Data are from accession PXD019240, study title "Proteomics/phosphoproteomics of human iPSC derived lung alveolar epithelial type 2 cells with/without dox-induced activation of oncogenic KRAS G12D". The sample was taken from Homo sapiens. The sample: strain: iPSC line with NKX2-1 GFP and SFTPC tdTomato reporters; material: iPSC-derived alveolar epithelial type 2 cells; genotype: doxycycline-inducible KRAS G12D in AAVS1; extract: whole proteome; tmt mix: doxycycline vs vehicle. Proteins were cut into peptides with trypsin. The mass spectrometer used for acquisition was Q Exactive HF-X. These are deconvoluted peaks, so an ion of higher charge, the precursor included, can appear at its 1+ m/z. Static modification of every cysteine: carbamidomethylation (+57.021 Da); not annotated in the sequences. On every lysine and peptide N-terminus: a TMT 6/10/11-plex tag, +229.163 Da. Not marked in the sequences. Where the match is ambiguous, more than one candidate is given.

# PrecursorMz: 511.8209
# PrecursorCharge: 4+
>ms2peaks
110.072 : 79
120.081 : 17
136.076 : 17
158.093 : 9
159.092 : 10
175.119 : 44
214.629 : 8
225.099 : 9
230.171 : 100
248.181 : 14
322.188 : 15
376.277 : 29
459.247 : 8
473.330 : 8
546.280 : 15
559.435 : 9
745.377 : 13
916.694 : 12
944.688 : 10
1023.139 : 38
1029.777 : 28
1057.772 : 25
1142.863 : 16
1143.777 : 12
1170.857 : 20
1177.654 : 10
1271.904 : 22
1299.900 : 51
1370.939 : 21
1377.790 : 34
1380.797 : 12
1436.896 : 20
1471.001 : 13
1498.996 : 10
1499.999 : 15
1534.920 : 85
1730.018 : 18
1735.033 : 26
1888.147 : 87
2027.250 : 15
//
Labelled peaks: 110.072 -> Imm-H; 120.081 -> Imm-F; 158.093 -> y(1)-NH3; 175.119 -> y(1); 230.171 -> intact tag; 322.188 -> y(2); 459.247 -> y(3); 546.280 -> y(4); 559.435 -> a(1); 745.377 -> y(6); 916.694 -> a(2); 944.688 -> b(2); 1029.777 -> a(3); 1057.772 -> b(3); 1142.863 -> a(4); 1170.857 -> b(4); 1271.904 -> a(5); 1299.900 -> b(5); 1370.939 -> b(6); 1471.001 -> a(7); 1498.996 -> b(7); 1499.999 -> b(7) isotope
Potential peptides:
1. KKLLEAQSHFR: almost certain
Mods: only the fixed ones
Molecular formula: C85[13C]12H161N22[15N]3O22
Intensity explained: 55%
Protein: Spectrin alpha chain, non-erythrocytic 1 (SPTAN1, Q13813)
Taxon: Homo sapiens
Order taken from the database: K1-K2